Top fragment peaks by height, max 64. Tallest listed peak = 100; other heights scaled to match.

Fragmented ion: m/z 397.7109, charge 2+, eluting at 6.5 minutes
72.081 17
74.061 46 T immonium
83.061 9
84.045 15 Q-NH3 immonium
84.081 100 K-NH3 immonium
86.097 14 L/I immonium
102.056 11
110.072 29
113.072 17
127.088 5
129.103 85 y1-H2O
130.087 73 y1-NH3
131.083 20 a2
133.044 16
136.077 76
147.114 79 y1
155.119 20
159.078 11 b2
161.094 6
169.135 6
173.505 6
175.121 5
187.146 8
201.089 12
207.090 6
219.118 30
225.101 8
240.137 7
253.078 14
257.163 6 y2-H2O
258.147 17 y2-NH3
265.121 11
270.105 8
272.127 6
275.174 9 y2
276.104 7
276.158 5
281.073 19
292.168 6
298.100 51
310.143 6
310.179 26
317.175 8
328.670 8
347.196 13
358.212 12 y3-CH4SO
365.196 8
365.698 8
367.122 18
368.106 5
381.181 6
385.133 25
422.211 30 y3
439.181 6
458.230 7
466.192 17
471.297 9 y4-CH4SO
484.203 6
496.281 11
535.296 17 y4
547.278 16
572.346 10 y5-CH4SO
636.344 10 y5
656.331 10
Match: ASTIM[+15.9949]QK [firm, 99%]
Mods: oxidation on M5
Calculated monoisotopic mass: 793.4004 Da
Precursor mass error: +8.6 ppm
Bonds covered: 5 of 6
Source protein: Thioredoxin reductase 1 (TRR1, P29509)
Position in protein: 191-197
Order taken from the database: A1-S2

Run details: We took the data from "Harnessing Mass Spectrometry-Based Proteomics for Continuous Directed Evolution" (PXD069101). The sample analysed here came from Saccharomyces cerevisiae. Recorded for this sample: method: nano C18 LC, Orbitrap Fusion DDA, label-free. Protein cleavage by trypsin. Which fragmentation method? HCD.